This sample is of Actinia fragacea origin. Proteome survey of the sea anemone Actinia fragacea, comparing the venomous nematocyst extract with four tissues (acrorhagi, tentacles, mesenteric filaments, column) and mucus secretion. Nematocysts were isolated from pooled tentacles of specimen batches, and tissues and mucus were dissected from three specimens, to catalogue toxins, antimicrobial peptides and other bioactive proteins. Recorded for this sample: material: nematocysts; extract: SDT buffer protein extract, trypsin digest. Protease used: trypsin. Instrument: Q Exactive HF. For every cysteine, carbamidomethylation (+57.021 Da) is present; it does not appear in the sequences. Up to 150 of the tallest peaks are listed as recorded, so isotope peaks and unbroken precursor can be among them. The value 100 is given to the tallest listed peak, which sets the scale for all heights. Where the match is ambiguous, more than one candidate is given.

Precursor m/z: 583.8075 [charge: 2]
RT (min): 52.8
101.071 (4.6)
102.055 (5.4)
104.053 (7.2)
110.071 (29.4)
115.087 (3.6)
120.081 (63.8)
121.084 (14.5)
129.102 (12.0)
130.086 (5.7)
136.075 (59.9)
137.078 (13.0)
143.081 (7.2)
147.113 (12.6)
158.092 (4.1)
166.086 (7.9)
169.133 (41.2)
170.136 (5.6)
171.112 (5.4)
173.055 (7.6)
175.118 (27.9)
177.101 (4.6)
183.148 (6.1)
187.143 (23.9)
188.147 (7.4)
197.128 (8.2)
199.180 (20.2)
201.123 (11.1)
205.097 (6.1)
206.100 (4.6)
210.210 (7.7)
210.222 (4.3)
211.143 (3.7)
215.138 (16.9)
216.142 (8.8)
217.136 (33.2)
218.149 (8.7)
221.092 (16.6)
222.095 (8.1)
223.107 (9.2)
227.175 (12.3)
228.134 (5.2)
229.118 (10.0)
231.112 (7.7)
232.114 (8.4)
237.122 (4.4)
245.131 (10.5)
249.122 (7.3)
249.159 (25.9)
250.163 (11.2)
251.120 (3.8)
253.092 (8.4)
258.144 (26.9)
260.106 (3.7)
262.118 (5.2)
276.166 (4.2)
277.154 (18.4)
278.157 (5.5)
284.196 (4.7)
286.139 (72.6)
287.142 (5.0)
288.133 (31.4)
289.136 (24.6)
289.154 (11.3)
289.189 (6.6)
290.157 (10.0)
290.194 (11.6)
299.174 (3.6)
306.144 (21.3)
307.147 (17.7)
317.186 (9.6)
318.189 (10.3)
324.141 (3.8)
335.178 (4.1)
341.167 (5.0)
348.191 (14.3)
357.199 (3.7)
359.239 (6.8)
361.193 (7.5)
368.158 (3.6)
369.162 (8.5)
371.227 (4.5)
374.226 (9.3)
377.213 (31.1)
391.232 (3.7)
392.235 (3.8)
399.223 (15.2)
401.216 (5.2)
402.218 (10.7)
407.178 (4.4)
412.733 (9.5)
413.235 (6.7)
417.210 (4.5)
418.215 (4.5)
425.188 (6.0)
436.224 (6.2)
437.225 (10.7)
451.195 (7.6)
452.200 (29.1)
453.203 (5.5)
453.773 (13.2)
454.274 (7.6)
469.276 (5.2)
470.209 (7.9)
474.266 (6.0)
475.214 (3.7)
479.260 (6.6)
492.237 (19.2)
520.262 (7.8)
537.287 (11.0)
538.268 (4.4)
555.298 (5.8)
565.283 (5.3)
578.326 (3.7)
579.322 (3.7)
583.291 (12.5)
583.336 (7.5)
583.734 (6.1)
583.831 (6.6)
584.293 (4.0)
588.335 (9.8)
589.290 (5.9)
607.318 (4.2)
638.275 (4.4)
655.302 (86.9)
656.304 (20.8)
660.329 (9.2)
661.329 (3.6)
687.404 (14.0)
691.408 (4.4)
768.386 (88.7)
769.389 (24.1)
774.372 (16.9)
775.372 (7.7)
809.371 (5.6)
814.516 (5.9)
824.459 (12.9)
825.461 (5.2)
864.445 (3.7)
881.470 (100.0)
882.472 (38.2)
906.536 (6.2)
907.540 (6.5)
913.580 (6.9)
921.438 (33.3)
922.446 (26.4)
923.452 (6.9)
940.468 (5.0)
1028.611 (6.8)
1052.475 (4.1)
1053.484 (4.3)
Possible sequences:
1. DGILLYDTTR [confident, 99%]
Modifications: none
Chemical formula: C51H83N13O18
Theoretical neutral mass: 1165.5979 Da
Precursor error: +2.2 ppm
Explained intensity: 35%
Bonds covered: 8 of 9
Observed mass: 1165.600 Da
Order not shown by the fragments: D1-G2
Annotated peaks: 136.075 = imm Y; 137.078 = imm Y isotope; 158.092 = y(1)-NH3+; 173.055 = b(2)+; 175.118 = y(1)+; 258.144 = a(3)+; 276.166 = y(2)+; 284.196 = internal GIL; 286.139 = b(3)+; 287.142 = b(3)+ isotope; 371.227 = a(4)+; 377.213 = y(3)+; 399.223 = b(4)+; 475.214 = y(4)-NH3+; 492.237 = y(4)+; 638.275 = y(5)-NH3+; 655.302 = y(5)+; 656.304 = y(5)+ isotope; 768.386 = y(6)+; 769.389 = y(6)+ isotope; 864.445 = y(7)-NH3+; 881.470 = y(7)+; 882.472 = y(7)+ isotope
Likely interfering peptide: DLIHVLQEAK/2 at m/z 583.33, with 147.113 = y(1)+; 218.149 = y(2)+; 229.118 = b(2)+; 479.260 = b(4)+; 578.326 = b(5)+; 588.335 = y(5)+; 687.404 = y(6)+; 691.408 = b(6)+; 824.459 = y(7)+